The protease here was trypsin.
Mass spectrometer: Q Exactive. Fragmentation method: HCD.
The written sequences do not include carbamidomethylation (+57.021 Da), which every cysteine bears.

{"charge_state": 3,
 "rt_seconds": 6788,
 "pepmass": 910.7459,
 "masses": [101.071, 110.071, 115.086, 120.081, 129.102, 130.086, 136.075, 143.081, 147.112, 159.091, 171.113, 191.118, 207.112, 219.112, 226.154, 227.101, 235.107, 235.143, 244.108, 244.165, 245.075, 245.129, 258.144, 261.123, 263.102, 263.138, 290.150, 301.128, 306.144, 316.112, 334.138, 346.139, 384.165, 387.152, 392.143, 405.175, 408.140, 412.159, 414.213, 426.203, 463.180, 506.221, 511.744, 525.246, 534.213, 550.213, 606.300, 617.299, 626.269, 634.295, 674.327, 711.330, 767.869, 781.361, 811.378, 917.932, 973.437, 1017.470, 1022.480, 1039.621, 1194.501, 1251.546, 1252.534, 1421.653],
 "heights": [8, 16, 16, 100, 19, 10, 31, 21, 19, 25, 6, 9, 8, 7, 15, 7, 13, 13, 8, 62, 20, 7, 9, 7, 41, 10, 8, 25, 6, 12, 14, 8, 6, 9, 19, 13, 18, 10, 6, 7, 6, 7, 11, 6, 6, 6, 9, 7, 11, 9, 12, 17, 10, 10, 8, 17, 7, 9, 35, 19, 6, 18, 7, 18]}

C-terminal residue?
The residue is lysine (K).

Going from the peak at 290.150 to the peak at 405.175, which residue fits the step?
Spacing 115.025 -> aspartate (D), residue mass 115.027.

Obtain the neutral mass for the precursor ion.
Evaluating 3 × (m/z − 1.00728) gives 2729.216 Da.

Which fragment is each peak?
| m/z | ion |
|---|---|
| 101.071 | immonium Q |
| 110.071 | immonium H |
| 115.086 | a2 |
| 120.081 | immonium F |
| 129.102 | y1-18 |
| 130.086 | y1-17 |
| 136.075 | immonium Y |
| 143.081 | b2 |
| 147.112 | y1 |
| 159.091 | immonium W |
| 171.113 | internal IG |
| 191.118 | internal AF-28 |
| 207.112 | internal YA-28 |
| 219.112 | internal AF |
| 226.154 | y2-18 |
| 235.107 | internal YA |
| 244.108 | internal GW |
| 244.165 | y2 |
| 245.075 | internal DE |
| 263.102 | internal FD |
| 290.150 | b3 |
| 301.128 | internal GGW |
| 334.138 | internal AFD |
| 392.143 | internal FDE |
| 405.175 | b4 |
| 408.140 | internal DEY |
| 414.213 | y4-18 |
| 463.180 | internal AFDE |
| 506.221 | a5 |
| 511.744 | y10^2 |
| 534.213 | b5 |
| 617.299 | y6 |
| 674.327 | y7 |
| 711.330 | y15^2 |
| 767.869 | y16^2 |
| 811.378 | y8 |
| 917.932 | y19^2 |
| 1017.470 | y21^2 |
| 1022.480 | y10 |
| 1251.546 | y13 |
| 1421.653 | y15 |

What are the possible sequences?
AAFDEYAQGGWIGLGGDPNHGGQGMPK
Confidence: very strong, 99%

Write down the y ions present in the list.
y1, y2, y6, y7, y8, y10, y13, y15, y16, y19 and y21.